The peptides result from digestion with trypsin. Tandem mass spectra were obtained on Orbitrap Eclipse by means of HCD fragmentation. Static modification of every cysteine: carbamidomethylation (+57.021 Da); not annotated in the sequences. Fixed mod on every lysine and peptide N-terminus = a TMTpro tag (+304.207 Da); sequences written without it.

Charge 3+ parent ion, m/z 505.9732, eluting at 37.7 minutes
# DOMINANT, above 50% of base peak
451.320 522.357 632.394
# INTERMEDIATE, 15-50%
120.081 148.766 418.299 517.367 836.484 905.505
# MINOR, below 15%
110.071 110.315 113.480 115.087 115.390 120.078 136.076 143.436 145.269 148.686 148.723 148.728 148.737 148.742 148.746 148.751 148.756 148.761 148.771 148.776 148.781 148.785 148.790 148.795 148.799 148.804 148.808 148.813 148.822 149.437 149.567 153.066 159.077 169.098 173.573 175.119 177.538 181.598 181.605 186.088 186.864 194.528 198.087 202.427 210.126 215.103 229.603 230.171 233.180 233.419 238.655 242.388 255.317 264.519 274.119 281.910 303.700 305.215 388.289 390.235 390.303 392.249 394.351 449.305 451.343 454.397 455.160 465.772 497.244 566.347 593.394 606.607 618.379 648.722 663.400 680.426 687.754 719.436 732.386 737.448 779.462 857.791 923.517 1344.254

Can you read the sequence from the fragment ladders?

With m/z 505.9732 and charge 3+, the precursor has a neutral mass of 1514.898 Da.

y ladder, read from the C-terminal end, beginning with water plus a proton (19.018):
y1 451.320: +432.302 = K(+304.21)
y2 522.357: +71.037 = A
y3 593.394: +71.037 = A
y4 680.426: +87.032 = S
y5 737.448: +57.022 = G
Step from the last y ion to MH+: 778.46 = a stretch of undetermined residues

b fragments, read from the N-terminus, starting with one proton (1.007):
b1 418.299: +417.292 = L/I with the terminal +304.21
b2 517.367: +99.068 = V
b3 632.394: +115.027 = D
b4 779.462: +147.068 = F
b5 836.484: +57.022 = G
b6 923.517: +87.033 = S
Gap between the last b ion and the whole peptide (MH+, less water): 574.38 = a stretch of undetermined residues

Calculated mass 1514.895 Da; matched peptide LVDFGSAAK. These steps cannot tell L from I.

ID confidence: 0.99
Interpreted peaks:
120.081: immonium F
159.077: int(SA)
215.103: int(VD)
305.215: whole tag
390.303: a1
418.299: b1
451.320: y1
517.367: b2
522.357: y2
593.394: y3
632.394: b3
663.400: y4-NH3
680.426: y4
719.436: y5-H2O
737.448: y5
779.462: b4
836.484: b5
905.505: b6-H2O
923.517: b6